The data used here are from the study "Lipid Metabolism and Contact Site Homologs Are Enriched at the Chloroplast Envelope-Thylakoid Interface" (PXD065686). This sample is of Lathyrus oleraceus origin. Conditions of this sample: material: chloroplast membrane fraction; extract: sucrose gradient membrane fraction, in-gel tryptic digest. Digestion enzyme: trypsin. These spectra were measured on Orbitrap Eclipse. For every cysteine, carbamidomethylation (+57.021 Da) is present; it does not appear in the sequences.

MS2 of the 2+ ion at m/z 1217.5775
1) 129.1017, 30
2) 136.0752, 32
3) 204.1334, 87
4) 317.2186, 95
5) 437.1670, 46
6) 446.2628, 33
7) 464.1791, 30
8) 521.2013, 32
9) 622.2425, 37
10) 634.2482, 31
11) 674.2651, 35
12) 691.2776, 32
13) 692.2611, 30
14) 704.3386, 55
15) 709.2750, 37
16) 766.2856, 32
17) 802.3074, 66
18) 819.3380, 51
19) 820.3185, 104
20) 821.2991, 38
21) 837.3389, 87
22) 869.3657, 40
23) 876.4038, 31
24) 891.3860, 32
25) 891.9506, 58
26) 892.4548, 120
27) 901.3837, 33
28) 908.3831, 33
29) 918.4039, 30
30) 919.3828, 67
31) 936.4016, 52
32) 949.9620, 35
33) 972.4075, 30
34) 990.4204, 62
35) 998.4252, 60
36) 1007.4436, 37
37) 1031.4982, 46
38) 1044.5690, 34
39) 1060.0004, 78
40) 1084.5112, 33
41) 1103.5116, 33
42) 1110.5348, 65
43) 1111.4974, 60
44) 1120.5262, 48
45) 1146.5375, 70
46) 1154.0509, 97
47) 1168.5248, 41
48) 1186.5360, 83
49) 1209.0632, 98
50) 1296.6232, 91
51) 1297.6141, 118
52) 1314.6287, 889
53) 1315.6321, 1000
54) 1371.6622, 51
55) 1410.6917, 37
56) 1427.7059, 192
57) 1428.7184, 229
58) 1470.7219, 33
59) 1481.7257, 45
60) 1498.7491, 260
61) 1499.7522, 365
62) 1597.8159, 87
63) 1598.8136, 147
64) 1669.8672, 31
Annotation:
m/z 1315.63: y13 M+1
m/z 1314.63: y13
m/z 1499.75: y15 M+1
m/z 1498.75: y15
m/z 1428.72: y14 M+1
m/z 1427.71: y14
m/z 1598.81: y16 M+1
m/z 892.45: y18(2+) M+1
m/z 1297.61: y13-NH3
m/z 820.32: b9-NH3
m/z 1209.06: precursor-NH3(2+)
m/z 317.22: y3
m/z 1296.62: y13-H2O
m/z 204.13: y2
m/z 837.34: b9
m/z 1597.82: y16
m/z 1146.54: y11
m/z 919.38: b10-NH3
m/z 990.42: b11-NH3
m/z 891.95: y18(2+)
m/z 704.34: y6
m/z 936.40: b10
m/z 819.34: b9-H2O
m/z 1120.53: b12
m/z 437.17: internal-TGYD
m/z 1481.73: y15-NH3
m/z 1410.69: y14-NH3
m/z 1007.44: b11
m/z 1103.51: b12-NH3
m/z 446.26: y4
m/z 136.08: imm Y
m/z 634.25: b7-H2O
m/z 876.40: y8
m/z 464.18: internal-YDNA
m/z 129.10: y1-H2O
m/z 918.40: b10-H2O
Proposed peptide: GASTGYDNAVALPAGGRGDEEELGK
P(correct): 99%
Alternative assignments: n/a
Theoretical neutral mass: 2433.1408 Da
Precursor mass error: -0.1 ppm
Bonds covered: 11 of 24
Observed mass: 2433.140 Da
Stretches of unproven order: G1-D7, N8-A9, P13-A14, G15-R17, G18-D19, G24-K25